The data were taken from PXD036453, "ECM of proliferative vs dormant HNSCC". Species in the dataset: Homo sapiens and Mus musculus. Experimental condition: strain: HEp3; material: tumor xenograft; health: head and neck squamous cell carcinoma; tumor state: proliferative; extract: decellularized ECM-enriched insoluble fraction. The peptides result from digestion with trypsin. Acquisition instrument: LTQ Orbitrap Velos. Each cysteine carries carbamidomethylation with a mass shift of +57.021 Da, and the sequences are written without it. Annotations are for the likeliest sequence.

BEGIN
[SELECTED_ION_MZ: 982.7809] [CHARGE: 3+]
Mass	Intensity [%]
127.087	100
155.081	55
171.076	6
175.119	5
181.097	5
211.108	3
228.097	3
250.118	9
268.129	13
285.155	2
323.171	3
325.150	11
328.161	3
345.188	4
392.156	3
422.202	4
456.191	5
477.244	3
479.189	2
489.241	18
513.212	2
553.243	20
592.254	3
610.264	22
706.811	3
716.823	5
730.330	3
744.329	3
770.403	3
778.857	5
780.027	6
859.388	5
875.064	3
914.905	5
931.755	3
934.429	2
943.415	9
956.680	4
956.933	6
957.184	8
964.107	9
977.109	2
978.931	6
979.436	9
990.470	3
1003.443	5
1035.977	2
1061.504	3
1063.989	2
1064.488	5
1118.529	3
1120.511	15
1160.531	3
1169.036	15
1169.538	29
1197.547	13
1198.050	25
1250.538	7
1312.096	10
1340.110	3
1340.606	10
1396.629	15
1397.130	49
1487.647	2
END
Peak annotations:
| m/z | ion |
|---|---|
| 175.119 | y1 |
| 345.188 | y3 |
| 489.241 | y5 |
| 859.388 | y9 |
| 1003.443 | y11 |
| 716.823 | y15(2+) |
| 914.905 | y19(2+) |
| 943.415 | y20(2+) |
| 978.931 | y21(2+) |
| 1063.989 | y23(2+) |
| 1120.511 | y24(2+) |
| 1169.036 | y25(2+) |
| 1197.547 | y26(2+) |
| 1340.110 | y29(2+) |
| 1396.629 | y30(2+) |
| 155.081 | b2 |
| 268.129 | b3 |
| 325.150 | b4 |
| 422.202 | b5 |
| 553.243 | b6 |
| 610.264 | b7 |
| 990.470 | b11 |
| 1061.504 | b12 |
| 1118.529 | b13 |
| 328.161 | y3-17 |
| 1160.531 | y25-17(2+) |
| 250.118 | b3-18 |
| 592.254 | b7-18 |
| 127.087 | a2 |
| 977.109 | p-17(3+) |
| 171.076 | internal-P(+15.99)G |
| 211.108 | internal-PP(+15.99) |
| 456.191 | internal-P(+15.99)GPMG |
| 979.436 | y21(2+) M+1 |
| 1064.488 | y23(2+) M+1 |
| 1169.538 | y25(2+) M+1 |
| 1198.050 | y26(2+) M+1 |
| 1340.606 | y29(2+) M+1 |
Leading candidate: GPP(+15.99)GPMGPP(+15.99)GLAGPP(+15.99)GESGREGSP(+15.99)GAEGSP(+15.99)GR
Confidence: leaning, 70%
Other possibilities: other (doubtful, 30%)